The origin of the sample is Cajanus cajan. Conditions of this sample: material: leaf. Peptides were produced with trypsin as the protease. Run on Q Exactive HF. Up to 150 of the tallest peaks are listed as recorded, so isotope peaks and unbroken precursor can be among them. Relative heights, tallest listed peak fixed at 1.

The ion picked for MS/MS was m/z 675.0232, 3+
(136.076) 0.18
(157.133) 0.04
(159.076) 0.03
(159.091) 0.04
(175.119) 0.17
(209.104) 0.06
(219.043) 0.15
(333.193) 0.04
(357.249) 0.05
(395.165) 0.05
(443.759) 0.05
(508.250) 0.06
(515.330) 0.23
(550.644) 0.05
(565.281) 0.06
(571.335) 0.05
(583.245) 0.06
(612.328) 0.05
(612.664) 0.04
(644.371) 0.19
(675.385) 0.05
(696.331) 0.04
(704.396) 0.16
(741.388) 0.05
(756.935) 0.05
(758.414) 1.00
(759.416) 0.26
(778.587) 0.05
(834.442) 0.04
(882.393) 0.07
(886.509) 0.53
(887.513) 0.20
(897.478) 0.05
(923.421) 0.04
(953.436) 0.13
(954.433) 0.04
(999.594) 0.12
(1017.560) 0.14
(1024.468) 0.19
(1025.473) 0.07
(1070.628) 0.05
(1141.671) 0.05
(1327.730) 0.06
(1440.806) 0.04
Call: TSN[Deamidated]AHAIADAAIKNEINLR, 90%
Modifications: deamidation on N3 | Calculated monoisotopic mass: 2022.0494 Da | Mass error: -0.8 ppm | Explained intensity: 75% | Cleavages seen: 11 of 18 | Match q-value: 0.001 | Source protein: Glycine cleavage system P protein (KK1_004834, A0A151TYW0)
Assignments:
175.119: y1
209.104: int AH
395.165: int N[Deamidated]AHA
443.759: y7(2+)
515.330: y4
571.335: y10(2+)
583.245: b6
612.328: y17(3+)
612.664: y17(3+) isotope
644.371: y5
696.331: b7
741.388: y6-NH3
758.414: y6
759.416: y6 isotope
882.393: b9
886.509: y7
887.513: y7 isotope
953.436: b10
954.433: b10 isotope
999.594: y8
1024.468: b11
1025.473: b11 isotope
1070.628: y9
1141.671: y10
1327.730: y12
1440.806: y13